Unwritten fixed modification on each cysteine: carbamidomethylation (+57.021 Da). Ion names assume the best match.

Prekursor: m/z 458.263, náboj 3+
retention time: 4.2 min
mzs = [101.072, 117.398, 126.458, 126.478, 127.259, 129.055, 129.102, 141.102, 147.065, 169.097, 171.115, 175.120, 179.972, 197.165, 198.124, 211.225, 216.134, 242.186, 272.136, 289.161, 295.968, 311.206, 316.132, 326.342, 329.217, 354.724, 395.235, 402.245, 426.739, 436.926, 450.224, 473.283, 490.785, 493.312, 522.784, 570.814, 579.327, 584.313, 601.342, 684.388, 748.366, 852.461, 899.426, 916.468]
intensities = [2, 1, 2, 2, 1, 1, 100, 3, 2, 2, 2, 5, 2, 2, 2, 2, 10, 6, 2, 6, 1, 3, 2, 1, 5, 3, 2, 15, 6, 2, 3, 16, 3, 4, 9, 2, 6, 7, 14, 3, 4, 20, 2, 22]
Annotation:
y1 +R: 175.12
y2 +N: 289.16
y3 +I: 402.25
y4 +A: 473.28
y5 +Q: 601.34
y8 +PAM[Oxidation]: 916.47
y9²⁺ +K: 522.78
y10²⁺ +L: 579.33
b2 +SK: 216.13
b3 +L: 329.22
y2-NH3: 272.14
y5-NH3: 584.31
y8-NH3²⁺: 450.22
y9-CH4SO²⁺: 490.79
y10-NH3²⁺: 570.81
b2-H2O: 198.12
b3-H2O: 311.21
int(PA-CO): 141.10
int(PA): 169.10
int(KL): 242.19
int(PAM[Oxidation]): 316.13
imm(Q): 101.07
Peptide candidates:
- SKLKPAM[Oxidation]QAINR [high, 99%]
Mods: oxidation on M7 | Monoisotopic mass: 1371.7657 Da | Matched intensity: 47% | Backbone bonds with an ion: 8 of 11 | Species: Sordaria macrospora | Observed mass: 1371.767 Da | Stretches of unproven order: S1-K2, P5-M7

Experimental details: In terms of species, the sample is from Sordaria macrospora. Digestion: trypsin.